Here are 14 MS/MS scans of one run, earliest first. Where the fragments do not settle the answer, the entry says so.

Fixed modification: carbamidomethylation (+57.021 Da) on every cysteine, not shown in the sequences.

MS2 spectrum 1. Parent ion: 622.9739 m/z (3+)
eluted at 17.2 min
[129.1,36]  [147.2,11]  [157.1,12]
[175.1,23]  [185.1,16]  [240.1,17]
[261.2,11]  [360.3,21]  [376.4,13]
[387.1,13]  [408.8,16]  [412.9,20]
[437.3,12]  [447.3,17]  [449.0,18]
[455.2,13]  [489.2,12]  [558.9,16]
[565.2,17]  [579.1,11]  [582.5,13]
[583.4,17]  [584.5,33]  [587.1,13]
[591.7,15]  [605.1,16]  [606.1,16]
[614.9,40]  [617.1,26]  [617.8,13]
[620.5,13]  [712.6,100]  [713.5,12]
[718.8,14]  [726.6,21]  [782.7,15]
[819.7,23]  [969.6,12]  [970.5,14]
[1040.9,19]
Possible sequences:
1) VGTN(deam)APSAQASSAQHVGGAR (favoured, 70%)
2) VGTNAPSAQ(deam)ASSAQHVGGAR (outside chance, 10%)
Neutral mass: 1865.900 Da
Peak labels, assuming the first:
[129.1,36][a2]  [147.2,11][n/a]  [157.1,12][b2]
[175.1,23][y1]  [185.1,16][n/a]  [240.1,17][b3-18]
[261.2,11][n/a]  [360.3,21][y4]  [376.4,13][n/a]
[387.1,13][n/a]  [408.8,16][n/a]  [412.9,20][n/a]
[437.3,12][n/a]  [447.3,17][n/a]  [449.0,18][n/a]
[455.2,13][n/a]  [489.2,12][n/a]  [558.9,16][n/a]
[565.2,17][n/a]  [579.1,11][n/a]  [582.5,13][n/a]
[583.4,17][n/a]  [584.5,33][n/a]  [587.1,13][n/a]
[591.7,15][n/a]  [605.1,16][n/a]  [606.1,16][n/a]
[614.9,40][n/a]  [617.1,26][precursor-18^3+]  [617.8,13][n/a]
[620.5,13][y13^2+]  [712.6,100][y15^2+]  [713.5,12][n/a]
[718.8,14][n/a]  [726.6,21][n/a]  [782.7,15][n/a]
[819.7,23][n/a]  [969.6,12][y10]  [970.5,14][n/a]
[1040.9,19][n/a]

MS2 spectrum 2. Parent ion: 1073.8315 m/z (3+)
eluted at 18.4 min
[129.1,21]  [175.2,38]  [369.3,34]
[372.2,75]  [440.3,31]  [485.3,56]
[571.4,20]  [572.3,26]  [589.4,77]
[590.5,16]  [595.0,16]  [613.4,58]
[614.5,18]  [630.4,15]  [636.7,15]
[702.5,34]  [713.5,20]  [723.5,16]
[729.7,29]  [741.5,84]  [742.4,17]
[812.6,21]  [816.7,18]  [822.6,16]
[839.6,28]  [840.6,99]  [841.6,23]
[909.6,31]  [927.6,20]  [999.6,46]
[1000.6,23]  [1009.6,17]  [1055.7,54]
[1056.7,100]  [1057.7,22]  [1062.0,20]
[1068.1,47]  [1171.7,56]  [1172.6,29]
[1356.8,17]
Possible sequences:
1) KGETQNEESNATLANSSTGKGDGGTAGSEAPPR via the M+1 peak (favoured, 75%)
Neutral mass: 3218.473 Da (M+1 peak)
Peak labels:
[129.1,21][n/a]  [175.2,38][y1]  [369.3,34][y3]
[372.2,75][n/a]  [440.3,31][y4]  [485.3,56][n/a]
[571.4,20][n/a]  [572.3,26][n/a]  [589.4,77][n/a]
[590.5,16][n/a]  [595.0,16][b11^2+]  [613.4,58][n/a]
[614.5,18][n/a]  [630.4,15][a6]  [636.7,15][n/a]
[702.5,34][n/a]  [713.5,20][y7]  [723.5,16][n/a]
[729.7,29][y16^2+]  [741.5,84][n/a]  [742.4,17][n/a]
[812.6,21][b25^3+]  [816.7,18][y18^2+]  [822.6,16][n/a]
[839.6,28][n/a]  [840.6,99][n/a]  [841.6,23][n/a]
[909.6,31][n/a]  [927.6,20][n/a]  [999.6,46][y11]
[1000.6,23][y11 isotope]  [1009.6,17][n/a]  [1055.7,54][n/a]
[1056.7,100][n/a]  [1057.7,22][n/a]  [1062.0,20][n/a]
[1068.1,47][n/a]  [1171.7,56][y13]  [1172.6,29][y13 isotope]
[1356.8,17][y15]

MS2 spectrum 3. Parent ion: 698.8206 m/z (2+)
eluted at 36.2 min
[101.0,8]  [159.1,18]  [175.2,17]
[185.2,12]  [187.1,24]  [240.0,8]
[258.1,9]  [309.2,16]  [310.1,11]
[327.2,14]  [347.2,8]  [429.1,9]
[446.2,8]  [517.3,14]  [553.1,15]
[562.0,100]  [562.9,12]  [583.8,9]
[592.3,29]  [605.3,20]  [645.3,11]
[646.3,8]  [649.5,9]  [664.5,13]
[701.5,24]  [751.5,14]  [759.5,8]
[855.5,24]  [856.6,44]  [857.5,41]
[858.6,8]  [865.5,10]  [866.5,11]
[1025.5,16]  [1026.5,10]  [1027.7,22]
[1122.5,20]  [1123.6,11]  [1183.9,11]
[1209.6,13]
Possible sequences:
1) SVSPCNSFAVGDR via the M+1 peak (secure, 99%)
Bond coverage: 10 of 12
Protein's organism: Toxoplasma gondii
Neutral mass: 1395.627 Da (M+1 peak)
Peak labels:
[101.0,8][n/a]  [159.1,18][a2]  [175.2,17][y1]
[185.2,12][n/a]  [187.1,24][b2]  [240.0,8][n/a]
[258.1,9][n/a]  [309.2,16][n/a]  [310.1,11][n/a]
[327.2,14][n/a]  [347.2,8][y3]  [429.1,9][n/a]
[446.2,8][y4]  [517.3,14][y5]  [553.1,15][n/a]
[562.0,100][y10^2+]  [562.9,12][n/a]  [583.8,9][n/a]
[592.3,29][n/a]  [605.3,20][y11^2+]  [645.3,11][b6]
[646.3,8][n/a]  [649.5,9][n/a]  [664.5,13][y6]
[701.5,24][n/a]  [751.5,14][y7]  [759.5,8][n/a]
[855.5,24][n/a]  [856.6,44][n/a]  [857.5,41][n/a]
[858.6,8][n/a]  [865.5,10][y8]  [866.5,11][n/a]
[1025.5,16][y9]  [1026.5,10][y9 isotope]  [1027.7,22][n/a]
[1122.5,20][y10]  [1123.6,11][y10 isotope]  [1183.9,11][n/a]
[1209.6,13][y11]

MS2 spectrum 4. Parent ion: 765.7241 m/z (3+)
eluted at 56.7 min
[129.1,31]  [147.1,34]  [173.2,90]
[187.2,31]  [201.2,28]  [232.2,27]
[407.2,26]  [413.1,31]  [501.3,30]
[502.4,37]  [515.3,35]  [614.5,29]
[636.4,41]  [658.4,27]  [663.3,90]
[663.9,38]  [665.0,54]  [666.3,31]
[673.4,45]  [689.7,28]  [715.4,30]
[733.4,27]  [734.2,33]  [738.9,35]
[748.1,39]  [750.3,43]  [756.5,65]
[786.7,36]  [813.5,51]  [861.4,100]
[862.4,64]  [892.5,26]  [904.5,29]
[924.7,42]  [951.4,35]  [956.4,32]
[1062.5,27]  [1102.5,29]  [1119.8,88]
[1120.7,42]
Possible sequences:
1) TPNPAQGM(ox)PQASAGALLATPTQR via the M+1 peak (uncertain, 60%)
Neutral mass: 2294.150 Da (M+1 peak)
Peak labels:
[129.1,31][n/a]  [147.1,34][n/a]  [173.2,90][n/a]
[187.2,31][n/a]  [201.2,28][n/a]  [232.2,27][n/a]
[407.2,26][b8^2+]  [413.1,31][n/a]  [501.3,30][y4]
[502.4,37][n/a]  [515.3,35][n/a]  [614.5,29][n/a]
[636.4,41][n/a]  [658.4,27][n/a]  [663.3,90][b14^2+]
[663.9,38][n/a]  [665.0,54][n/a]  [666.3,31][b7]
[673.4,45][y6]  [689.7,28][b15-18^2+]  [715.4,30][n/a]
[733.4,27][n/a]  [734.2,33][n/a]  [738.9,35][n/a]
[748.1,39][n/a]  [750.3,43][n/a]  [756.5,65][n/a]
[786.7,36][y7]  [813.5,51][b8]  [861.4,100][n/a]
[862.4,64][n/a]  [892.5,26][b9-18]  [904.5,29][n/a]
[924.7,42][n/a]  [951.4,35][n/a]  [956.4,32][n/a]
[1062.5,27][n/a]  [1102.5,29][n/a]  [1119.8,88][n/a]
[1120.7,42][n/a]

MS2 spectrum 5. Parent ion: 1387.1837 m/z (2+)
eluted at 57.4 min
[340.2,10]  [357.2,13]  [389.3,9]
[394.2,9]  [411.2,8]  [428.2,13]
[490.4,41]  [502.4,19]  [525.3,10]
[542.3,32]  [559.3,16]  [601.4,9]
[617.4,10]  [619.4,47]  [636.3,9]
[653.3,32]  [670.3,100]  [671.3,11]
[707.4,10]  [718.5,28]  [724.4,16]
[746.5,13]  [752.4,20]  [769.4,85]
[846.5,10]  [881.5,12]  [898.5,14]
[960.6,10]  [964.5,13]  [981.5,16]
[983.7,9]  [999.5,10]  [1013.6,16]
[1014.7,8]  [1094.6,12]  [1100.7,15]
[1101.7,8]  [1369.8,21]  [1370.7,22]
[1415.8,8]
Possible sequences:
1) ASGAGLASEKDLSLDQESPAVEDGAQVK via the M+1 peak (probable, 90%)
Bond coverage: 5 of 27
Protein's organism: Toxoplasma gondii
Neutral mass: 2772.353 Da (M+1 peak)
Peak labels:
[340.2,10][n/a]  [357.2,13][y3-17]  [389.3,9][n/a]
[394.2,9][n/a]  [411.2,8][n/a]  [428.2,13][n/a]
[490.4,41][n/a]  [502.4,19][y5]  [525.3,10][n/a]
[542.3,32][n/a]  [559.3,16][n/a]  [601.4,9][n/a]
[617.4,10][y6]  [619.4,47][n/a]  [636.3,9][n/a]
[653.3,32][n/a]  [670.3,100][n/a]  [671.3,11][n/a]
[707.4,10][n/a]  [718.5,28][n/a]  [724.4,16][n/a]
[746.5,13][y7]  [752.4,20][n/a]  [769.4,85][n/a]
[846.5,10][n/a]  [881.5,12][n/a]  [898.5,14][y9-18]
[960.6,10][n/a]  [964.5,13][n/a]  [981.5,16][n/a]
[983.7,9][n/a]  [999.5,10][n/a]  [1013.6,16][y10]
[1014.7,8][y10 isotope]  [1094.6,12][n/a]  [1100.7,15][y11 or b12]
[1101.7,8][n/a]  [1369.8,21][n/a]  [1370.7,22][n/a]
[1415.8,8][b15]

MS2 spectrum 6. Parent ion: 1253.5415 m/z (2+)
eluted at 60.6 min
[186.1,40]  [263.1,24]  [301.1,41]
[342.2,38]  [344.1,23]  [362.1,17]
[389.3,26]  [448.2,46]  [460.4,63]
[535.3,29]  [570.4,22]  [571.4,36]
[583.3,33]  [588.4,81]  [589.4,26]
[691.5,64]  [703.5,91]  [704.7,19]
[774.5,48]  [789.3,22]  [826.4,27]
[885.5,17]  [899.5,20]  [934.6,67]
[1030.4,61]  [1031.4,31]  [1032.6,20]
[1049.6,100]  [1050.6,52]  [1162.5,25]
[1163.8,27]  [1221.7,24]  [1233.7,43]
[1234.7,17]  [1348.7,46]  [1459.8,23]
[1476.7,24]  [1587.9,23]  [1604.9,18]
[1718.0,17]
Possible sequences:
1) NADM(ox)PEDLQQDAIDCAN(deam)QALEK (probable, 95%)
2) NADM(ox)PEDLQQDAIDCANQ(deam)ALEK (outside chance, 5%)
Precursor mass error: +2.0 ppm
Bond coverage: 16 of 21
Protein's organism: Toxoplasma gondii
Neutral mass: 2505.068 Da
Peak labels, assuming the first:
[186.1,40][b2]  [263.1,24][n/a]  [301.1,41][b3]
[342.2,38][n/a]  [344.1,23][n/a]  [362.1,17][n/a]
[389.3,26][y3]  [448.2,46][b4]  [460.4,63][y4]
[535.3,29][n/a]  [570.4,22][y5-18]  [571.4,36][y5-17]
[583.3,33][n/a]  [588.4,81][y5]  [589.4,26][y5 isotope]
[691.5,64][n/a]  [703.5,91][y6]  [704.7,19][n/a]
[774.5,48][y7]  [789.3,22][b7]  [826.4,27][n/a]
[885.5,17][b8-17]  [899.5,20][n/a]  [934.6,67][y8]
[1030.4,61][b9]  [1031.4,31][b9 isotope]  [1032.6,20][n/a]
[1049.6,100][y9]  [1050.6,52][y9 isotope]  [1162.5,25][y10]
[1163.8,27][n/a]  [1221.7,24][n/a]  [1233.7,43][y11]
[1234.7,17][y11 isotope]  [1348.7,46][y12]  [1459.8,23][y13-17]
[1476.7,24][y13]  [1587.9,23][y14-17]  [1604.9,18][y14]
[1718.0,17][y15]

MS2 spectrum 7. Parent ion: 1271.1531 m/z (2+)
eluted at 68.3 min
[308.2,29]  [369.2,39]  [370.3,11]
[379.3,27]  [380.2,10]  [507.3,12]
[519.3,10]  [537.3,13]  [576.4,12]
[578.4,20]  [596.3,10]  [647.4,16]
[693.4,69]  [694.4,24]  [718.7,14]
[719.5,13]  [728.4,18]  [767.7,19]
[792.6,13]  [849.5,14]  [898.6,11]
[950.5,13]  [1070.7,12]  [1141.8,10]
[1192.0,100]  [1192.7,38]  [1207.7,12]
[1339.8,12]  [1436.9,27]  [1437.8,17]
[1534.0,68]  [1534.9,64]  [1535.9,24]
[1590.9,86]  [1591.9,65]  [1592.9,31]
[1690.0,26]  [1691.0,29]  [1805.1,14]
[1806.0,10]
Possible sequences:
1) SAPPLAGAADVGPPPTATAAVCAQPPR via the M+1 peak (secure, 99%)
Bond coverage: 13 of 26
Protein's organism: Toxoplasma gondii
Neutral mass: 2540.292 Da (M+1 peak)
Peak labels:
[308.2,29][n/a]  [369.2,39][y3]  [370.3,11][y3 isotope]
[379.3,27][n/a]  [380.2,10][n/a]  [507.3,12][n/a]
[519.3,10][b6-18]  [537.3,13][b6]  [576.4,12][b7-18]
[578.4,20][n/a]  [596.3,10][n/a]  [647.4,16][b8-18]
[693.4,69][n/a]  [694.4,24][n/a]  [718.7,14][b9-18]
[719.5,13][n/a]  [728.4,18][y6]  [767.7,19][y15^2+]
[792.6,13][n/a]  [849.5,14][n/a]  [898.6,11][y8]
[950.5,13][b11]  [1070.7,12][y10]  [1141.8,10][y11]
[1192.0,100][y25^2+]  [1192.7,38][n/a]  [1207.7,12][n/a]
[1339.8,12][y13]  [1436.9,27][y14]  [1437.8,17][y14 isotope]
[1534.0,68][y15]  [1534.9,64][y15 isotope]  [1535.9,24][n/a]
[1590.9,86][y16]  [1591.9,65][y16 isotope]  [1592.9,31][n/a]
[1690.0,26][y17]  [1691.0,29][y17 isotope]  [1805.1,14][y18]
[1806.0,10][y18 isotope]

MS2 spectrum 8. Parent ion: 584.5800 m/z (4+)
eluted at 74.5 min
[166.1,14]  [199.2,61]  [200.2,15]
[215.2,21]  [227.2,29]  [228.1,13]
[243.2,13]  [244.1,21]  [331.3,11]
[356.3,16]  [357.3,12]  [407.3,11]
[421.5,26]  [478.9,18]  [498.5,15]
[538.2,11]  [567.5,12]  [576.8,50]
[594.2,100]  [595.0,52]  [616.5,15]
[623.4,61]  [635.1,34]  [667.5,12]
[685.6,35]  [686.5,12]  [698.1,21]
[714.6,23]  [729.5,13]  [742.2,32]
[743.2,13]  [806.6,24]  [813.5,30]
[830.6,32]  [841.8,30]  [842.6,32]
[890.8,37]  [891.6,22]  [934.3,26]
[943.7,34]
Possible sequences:
1) LLELSPAELTALKN(deam)GQLPDRR (probable, 85%)
2) LLELSPAELTALKNGQ(deam)LPDRR (outside chance, 10%)
Precursor mass error: +0.1 ppm
Bond coverage: 11 of 20
Protein's organism: Toxoplasma gondii
Neutral mass: 2334.291 Da
Peak labels, assuming the first:
[166.1,14][y2^2+]  [199.2,61][a2]  [200.2,15][n/a]
[215.2,21][n/a]  [227.2,29][b2]  [228.1,13][n/a]
[243.2,13][n/a]  [244.1,21][n/a]  [331.3,11][y2]
[356.3,16][b3]  [357.3,12][n/a]  [407.3,11][n/a]
[421.5,26][y7^2+]  [478.9,18][y8^2+]  [498.5,15][n/a]
[538.2,11][y14^3+ or b5-18]  [567.5,12][n/a]  [576.8,50][n/a]
[594.2,100][y16^3+]  [595.0,52][n/a]  [616.5,15][n/a]
[623.4,61][y17^3+]  [635.1,34][y11^2+]  [667.5,12][n/a]
[685.6,35][y12^2+]  [686.5,12][n/a]  [698.1,21][n/a]
[714.6,23][n/a]  [729.5,13][n/a]  [742.2,32][y13^2+]
[743.2,13][n/a]  [806.6,24][y14^2+]  [813.5,30][n/a]
[830.6,32][n/a]  [841.8,30][n/a]  [842.6,32][n/a]
[890.8,37][y16^2+]  [891.6,22][n/a]  [934.3,26][y17^2+]
[943.7,34][n/a]

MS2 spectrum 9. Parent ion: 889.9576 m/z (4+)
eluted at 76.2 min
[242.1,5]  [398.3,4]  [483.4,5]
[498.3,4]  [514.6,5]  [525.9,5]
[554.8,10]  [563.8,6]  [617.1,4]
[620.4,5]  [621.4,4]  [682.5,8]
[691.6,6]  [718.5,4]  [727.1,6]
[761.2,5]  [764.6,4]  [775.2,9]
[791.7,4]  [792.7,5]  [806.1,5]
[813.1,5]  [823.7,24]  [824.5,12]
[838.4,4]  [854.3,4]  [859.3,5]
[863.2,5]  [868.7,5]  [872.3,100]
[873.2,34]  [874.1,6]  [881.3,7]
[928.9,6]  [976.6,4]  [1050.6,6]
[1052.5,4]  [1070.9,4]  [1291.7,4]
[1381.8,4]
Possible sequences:
1) LQGASGPAGATASGATTAETLPPPQQVALETLQHER via the M+1 peak (uncertain, 60%)
Neutral mass: 3555.801 Da (M+1 peak)
Peak labels:
[242.1,5][b2]  [398.3,4][n/a]  [483.4,5][n/a]
[498.3,4][n/a]  [514.6,5][b6]  [525.9,5][n/a]
[554.8,10][b14-18^2+]  [563.8,6][n/a]  [617.1,4][n/a]
[620.4,5][n/a]  [621.4,4][n/a]  [682.5,8][n/a]
[691.6,6][n/a]  [718.5,4][n/a]  [727.1,6][n/a]
[761.2,5][n/a]  [764.6,4][n/a]  [775.2,9][y13^2+]
[791.7,4][b19-18^2+]  [792.7,5][n/a]  [806.1,5][n/a]
[813.1,5][n/a]  [823.7,24][y14^2+]  [824.5,12][n/a]
[838.4,4][n/a]  [854.3,4][n/a]  [859.3,5][n/a]
[863.2,5][n/a]  [868.7,5][n/a]  [872.3,100][y15^2+]
[873.2,34][n/a]  [874.1,6][n/a]  [881.3,7][n/a]
[928.9,6][y16^2+]  [976.6,4][n/a]  [1050.6,6][n/a]
[1052.5,4][n/a]  [1070.9,4][n/a]  [1291.7,4][n/a]
[1381.8,4][b17-18]

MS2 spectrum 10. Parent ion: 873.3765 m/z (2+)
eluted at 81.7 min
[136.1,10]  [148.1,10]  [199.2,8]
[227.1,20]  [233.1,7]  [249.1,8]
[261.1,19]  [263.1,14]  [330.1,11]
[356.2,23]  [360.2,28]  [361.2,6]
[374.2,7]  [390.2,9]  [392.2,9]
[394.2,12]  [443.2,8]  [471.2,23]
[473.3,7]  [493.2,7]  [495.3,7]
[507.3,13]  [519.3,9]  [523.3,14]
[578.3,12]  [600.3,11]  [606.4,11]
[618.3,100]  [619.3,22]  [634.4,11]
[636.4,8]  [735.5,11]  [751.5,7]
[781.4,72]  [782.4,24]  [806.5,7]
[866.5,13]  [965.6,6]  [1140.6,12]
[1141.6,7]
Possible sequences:
1) LYN(deam)DVPYVYPEEDE (probable, 95%)
Precursor mass error: +1.6 ppm
Bond coverage: 7 of 13
Protein's organism: Toxoplasma gondii
Neutral mass: 1744.738 Da
Peak labels:
[136.1,10][imm Y]  [148.1,10][y1]  [199.2,8][n/a]
[227.1,20][n/a]  [233.1,7][n/a]  [249.1,8][a2]
[261.1,19][n/a]  [263.1,14][y2]  [330.1,11][n/a]
[356.2,23][n/a]  [360.2,28][n/a]  [361.2,6][n/a]
[374.2,7][n/a]  [390.2,9][n/a]  [392.2,9][y3 or b3]
[394.2,12][n/a]  [443.2,8][n/a]  [471.2,23][n/a]
[473.3,7][n/a]  [493.2,7][n/a]  [495.3,7][n/a]
[507.3,13][b4]  [519.3,9][n/a]  [523.3,14][n/a]
[578.3,12][a5]  [600.3,11][y5-18]  [606.4,11][b5]
[618.3,100][y5]  [619.3,22][y5 isotope]  [634.4,11][n/a]
[636.4,8][n/a]  [735.5,11][n/a]  [751.5,7][n/a]
[781.4,72][y6]  [782.4,24][y6 isotope]  [806.5,7][n/a]
[866.5,13][b7]  [965.6,6][b8]  [1140.6,12][y9]
[1141.6,7][y9 isotope]

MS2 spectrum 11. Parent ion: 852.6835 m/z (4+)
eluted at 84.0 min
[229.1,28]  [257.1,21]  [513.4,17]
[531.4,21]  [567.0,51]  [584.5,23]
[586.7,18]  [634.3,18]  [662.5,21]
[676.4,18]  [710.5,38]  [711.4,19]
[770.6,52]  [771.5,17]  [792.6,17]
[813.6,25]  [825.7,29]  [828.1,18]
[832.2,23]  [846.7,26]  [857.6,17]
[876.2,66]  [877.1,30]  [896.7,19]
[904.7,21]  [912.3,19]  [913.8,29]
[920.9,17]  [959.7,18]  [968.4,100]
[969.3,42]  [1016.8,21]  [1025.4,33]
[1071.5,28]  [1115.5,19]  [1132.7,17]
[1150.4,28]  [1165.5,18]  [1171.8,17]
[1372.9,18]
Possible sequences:
1) QPSSFSPDSQALLNPSPNPATVTSAVHASVPFR via the M+1 peak (probable, 85%)
Bond coverage: 12 of 32
Protein's organism: Toxoplasma gondii
Neutral mass: 3406.705 Da (M+1 peak)
Peak labels:
[229.1,28][n/a]  [257.1,21][n/a]  [513.4,17][n/a]
[531.4,21][b10^2+]  [567.0,51][b11^2+]  [584.5,23][y17^3+]
[586.7,18][y11^2+]  [634.3,18][b6]  [662.5,21][n/a]
[676.4,18][y6]  [710.5,38][n/a]  [711.4,19][n/a]
[770.6,52][y15^2+]  [771.5,17][n/a]  [792.6,17][n/a]
[813.6,25][y7]  [825.7,29][y24^3+]  [828.1,18][n/a]
[832.2,23][n/a]  [846.7,26][b8]  [857.6,17][n/a]
[876.2,66][y17^2+]  [877.1,30][n/a]  [896.7,19][n/a]
[904.7,21][n/a]  [912.3,19][n/a]  [913.8,29][n/a]
[920.9,17][n/a]  [959.7,18][n/a]  [968.4,100][y19^2+]
[969.3,42][n/a]  [1016.8,21][n/a]  [1025.4,33][y20^2+]
[1071.5,28][n/a]  [1115.5,19][b11-17]  [1132.7,17][b11]
[1150.4,28][n/a]  [1165.5,18][n/a]  [1171.8,17][y11]
[1372.9,18][n/a]

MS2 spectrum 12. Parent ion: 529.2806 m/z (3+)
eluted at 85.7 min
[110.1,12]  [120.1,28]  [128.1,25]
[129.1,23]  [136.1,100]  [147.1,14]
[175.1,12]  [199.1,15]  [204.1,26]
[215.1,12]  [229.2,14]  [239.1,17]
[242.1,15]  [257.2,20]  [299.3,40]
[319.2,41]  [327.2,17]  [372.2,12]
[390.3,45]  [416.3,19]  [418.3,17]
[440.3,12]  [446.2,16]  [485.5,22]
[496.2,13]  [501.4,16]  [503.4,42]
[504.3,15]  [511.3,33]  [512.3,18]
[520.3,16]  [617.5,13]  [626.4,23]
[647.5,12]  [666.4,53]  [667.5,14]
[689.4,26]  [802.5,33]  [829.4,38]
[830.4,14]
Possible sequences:
1) IQGFPTLYYLAN(deam)GK (secure, 99%)
Precursor mass error: +0.7 ppm
Bond coverage: 10 of 13
Protein's organism: Toxoplasma gondii
Neutral mass: 1584.820 Da
Peak labels:
[110.1,12][n/a]  [120.1,28][imm F]  [128.1,25][n/a]
[129.1,23][n/a]  [136.1,100][imm Y]  [147.1,14][y1]
[175.1,12][n/a]  [199.1,15][n/a]  [204.1,26][y2]
[215.1,12][n/a]  [229.2,14][n/a]  [239.1,17][n/a]
[242.1,15][b2]  [257.2,20][n/a]  [299.3,40][b3]
[319.2,41][y3]  [327.2,17][n/a]  [372.2,12][y4-18]
[390.3,45][y4]  [416.3,19][n/a]  [418.3,17][a4]
[440.3,12][n/a]  [446.2,16][b4]  [485.5,22][n/a]
[496.2,13][n/a]  [501.4,16][n/a]  [503.4,42][y5]
[504.3,15][y5 isotope]  [511.3,33][n/a]  [512.3,18][n/a]
[520.3,16][n/a]  [617.5,13][n/a]  [626.4,23][b6-18]
[647.5,12][n/a]  [666.4,53][y6]  [667.5,14][y6 isotope]
[689.4,26][n/a]  [802.5,33][n/a]  [829.4,38][y7]
[830.4,14][y7 isotope]

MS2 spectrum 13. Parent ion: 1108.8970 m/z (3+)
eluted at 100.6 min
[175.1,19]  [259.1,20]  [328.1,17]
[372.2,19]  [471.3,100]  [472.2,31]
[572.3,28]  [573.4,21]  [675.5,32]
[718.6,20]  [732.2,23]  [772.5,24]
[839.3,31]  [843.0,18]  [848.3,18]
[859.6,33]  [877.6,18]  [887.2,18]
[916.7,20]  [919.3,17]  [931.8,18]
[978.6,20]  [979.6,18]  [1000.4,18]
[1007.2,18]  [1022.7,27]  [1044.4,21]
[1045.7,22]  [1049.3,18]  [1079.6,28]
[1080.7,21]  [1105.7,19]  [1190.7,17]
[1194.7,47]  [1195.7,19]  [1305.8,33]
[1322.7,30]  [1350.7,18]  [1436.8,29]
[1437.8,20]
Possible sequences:
1) NSGIPLHSLSVDELVDIVNQN(deam)GYSSLTPAQR (probable, 95%)
Precursor mass error: +1.7 ppm
Bond coverage: 16 of 30
Protein's organism: Toxoplasma gondii
Neutral mass: 3323.669 Da
Peak labels:
[175.1,19][y1]  [259.1,20][b3]  [328.1,17][n/a]
[372.2,19][b4]  [471.3,100][y4]  [472.2,31][y4 isotope]
[572.3,28][y5]  [573.4,21][n/a]  [675.5,32][b13^2+]
[718.6,20][n/a]  [732.2,23][b14^2+]  [772.5,24][y7]
[839.3,31][b16^2+]  [843.0,18][n/a]  [848.3,18][n/a]
[859.6,33][y8]  [877.6,18][n/a]  [887.2,18][n/a]
[916.7,20][n/a]  [919.3,17][n/a]  [931.8,18][y17^2+]
[978.6,20][a10]  [979.6,18][n/a]  [1000.4,18][n/a]
[1007.2,18][n/a]  [1022.7,27][y9]  [1044.4,21][n/a]
[1045.7,22][n/a]  [1049.3,18][n/a]  [1079.6,28][y10]
[1080.7,21][y10 isotope]  [1105.7,19][b11]  [1190.7,17][n/a]
[1194.7,47][y11]  [1195.7,19][y11 isotope]  [1305.8,33][y12-17]
[1322.7,30][y12]  [1350.7,18][n/a]  [1436.8,29][y13]
[1437.8,20][y13 isotope]

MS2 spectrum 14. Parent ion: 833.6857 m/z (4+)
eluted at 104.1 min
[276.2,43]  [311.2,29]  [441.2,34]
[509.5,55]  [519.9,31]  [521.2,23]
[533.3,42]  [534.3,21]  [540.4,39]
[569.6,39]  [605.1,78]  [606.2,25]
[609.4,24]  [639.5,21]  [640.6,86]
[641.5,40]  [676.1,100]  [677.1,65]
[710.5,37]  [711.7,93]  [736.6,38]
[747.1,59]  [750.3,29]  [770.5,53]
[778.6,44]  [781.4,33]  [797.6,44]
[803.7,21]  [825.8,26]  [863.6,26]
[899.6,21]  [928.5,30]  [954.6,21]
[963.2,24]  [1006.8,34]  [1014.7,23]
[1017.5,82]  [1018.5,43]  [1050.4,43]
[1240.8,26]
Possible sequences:
1) LPGGASGLSLNAVAAAAALGLGPAGGAGAPGSGADPSSSR via the M+1 peak (uncertain, 60%)
Neutral mass: 3330.714 Da (M+1 peak)
Peak labels:
[276.2,43][n/a]  [311.2,29][n/a]  [441.2,34][n/a]
[509.5,55][y11^2+]  [519.9,31][n/a]  [521.2,23][n/a]
[533.3,42][y5]  [534.3,21][n/a]  [540.4,39][b7]
[569.6,39][n/a]  [605.1,78][n/a]  [606.2,25][n/a]
[609.4,24][n/a]  [639.5,21][n/a]  [640.6,86][n/a]
[641.5,40][n/a]  [676.1,100][n/a]  [677.1,65][n/a]
[710.5,37][n/a]  [711.7,93][n/a]  [736.6,38][n/a]
[747.1,59][n/a]  [750.3,29][y18^2+]  [770.5,53][n/a]
[778.6,44][y19^2+]  [781.4,33][n/a]  [797.6,44][n/a]
[803.7,21][b19^2+]  [825.8,26][n/a]  [863.6,26][y9 or y21^2+]
[899.6,21][n/a]  [928.5,30][n/a]  [954.6,21][n/a]
[963.2,24][n/a]  [1006.8,34][n/a]  [1014.7,23][n/a]
[1017.5,82][y11]  [1018.5,43][y11 isotope]  [1050.4,43][n/a]
[1240.8,26][n/a]

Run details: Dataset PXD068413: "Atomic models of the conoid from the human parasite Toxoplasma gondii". The origin of the sample is Toxoplasma gondii. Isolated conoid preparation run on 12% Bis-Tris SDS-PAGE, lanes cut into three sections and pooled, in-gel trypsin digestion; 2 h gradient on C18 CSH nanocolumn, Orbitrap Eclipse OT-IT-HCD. Protein digestion was performed with trypsin. Tandem mass spectra were obtained on Orbitrap Eclipse. The fragment scans are low resolution (about ±0.5 m/z).